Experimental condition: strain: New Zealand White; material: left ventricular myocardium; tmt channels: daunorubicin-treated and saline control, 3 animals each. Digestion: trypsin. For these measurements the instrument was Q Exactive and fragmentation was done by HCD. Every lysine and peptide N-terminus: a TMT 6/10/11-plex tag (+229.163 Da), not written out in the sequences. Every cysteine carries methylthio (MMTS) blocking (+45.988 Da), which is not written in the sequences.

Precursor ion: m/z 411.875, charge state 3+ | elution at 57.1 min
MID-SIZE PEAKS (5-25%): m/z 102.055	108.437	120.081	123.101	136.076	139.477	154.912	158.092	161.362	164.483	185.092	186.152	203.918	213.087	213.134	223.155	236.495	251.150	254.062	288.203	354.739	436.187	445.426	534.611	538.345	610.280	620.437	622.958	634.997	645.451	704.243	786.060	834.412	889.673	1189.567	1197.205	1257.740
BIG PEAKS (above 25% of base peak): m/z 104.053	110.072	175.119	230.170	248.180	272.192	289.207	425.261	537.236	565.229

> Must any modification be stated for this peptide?
Modifications to report: none.

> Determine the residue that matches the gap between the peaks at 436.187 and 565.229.
Observed 129.042, residue mass 129.043, matched to glutamate (E).

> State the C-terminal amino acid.
R, that is, arginine.

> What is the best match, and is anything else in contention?
CGEMLHIR, probability 99%

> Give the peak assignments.
102.055  immonium E
104.053  immonium M
110.072  immonium H
158.092  y1-NH3
175.119  y1
213.134  y3²⁺
230.170  tag ion
288.203  y2
425.261  y3
436.187  b2
537.236  a3
538.345  y4
565.229  b3

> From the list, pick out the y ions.
y1, y2, y3 and y4.